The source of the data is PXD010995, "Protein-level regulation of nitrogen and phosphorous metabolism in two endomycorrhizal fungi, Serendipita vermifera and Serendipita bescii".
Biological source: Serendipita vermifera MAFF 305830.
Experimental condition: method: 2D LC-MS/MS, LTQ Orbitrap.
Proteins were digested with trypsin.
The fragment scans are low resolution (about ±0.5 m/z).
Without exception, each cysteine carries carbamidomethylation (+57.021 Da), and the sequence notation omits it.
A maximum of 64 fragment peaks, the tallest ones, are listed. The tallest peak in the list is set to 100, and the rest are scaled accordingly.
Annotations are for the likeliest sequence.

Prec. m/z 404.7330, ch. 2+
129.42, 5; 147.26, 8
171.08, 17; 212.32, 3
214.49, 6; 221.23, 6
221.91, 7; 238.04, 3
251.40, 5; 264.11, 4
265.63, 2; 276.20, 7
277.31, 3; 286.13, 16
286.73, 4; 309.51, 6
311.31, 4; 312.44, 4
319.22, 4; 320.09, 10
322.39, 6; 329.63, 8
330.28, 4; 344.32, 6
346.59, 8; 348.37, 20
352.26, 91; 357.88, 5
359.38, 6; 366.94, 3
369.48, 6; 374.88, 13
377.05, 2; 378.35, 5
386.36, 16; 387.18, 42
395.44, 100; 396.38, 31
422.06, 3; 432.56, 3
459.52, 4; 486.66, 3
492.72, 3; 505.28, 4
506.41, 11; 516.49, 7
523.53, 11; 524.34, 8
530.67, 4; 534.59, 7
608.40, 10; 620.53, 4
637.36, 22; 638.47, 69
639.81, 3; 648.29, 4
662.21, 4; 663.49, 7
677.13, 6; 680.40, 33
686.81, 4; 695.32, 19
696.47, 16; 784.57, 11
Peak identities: y1 +K (147.26); y4 +TFK (523.53); y5 +D (638.47); y5 2+ (320.09); y6 +G (695.32); y6 2+ (348.37); b2 +LG (171.08); b3 +D (286.13); b4 +T (387.18); y4-H2O (505.28); y4-NH3 or a5 (506.41); prec-H2O 2+ (395.44)
Best hit: LGDTFKK
Probability correct: 99%
Runners-up: none close
Modifications: none | Error: +3.0 ppm | Matched intensity: 42% | Backbone bonds with an ion: 5 of 6 | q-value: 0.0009 | From protein: UTP--glucose-1-phosphate uridylyltransferase (M408DRAFT_9163, A0A0C3ASZ1) | Measured neutral mass: 807.451 Da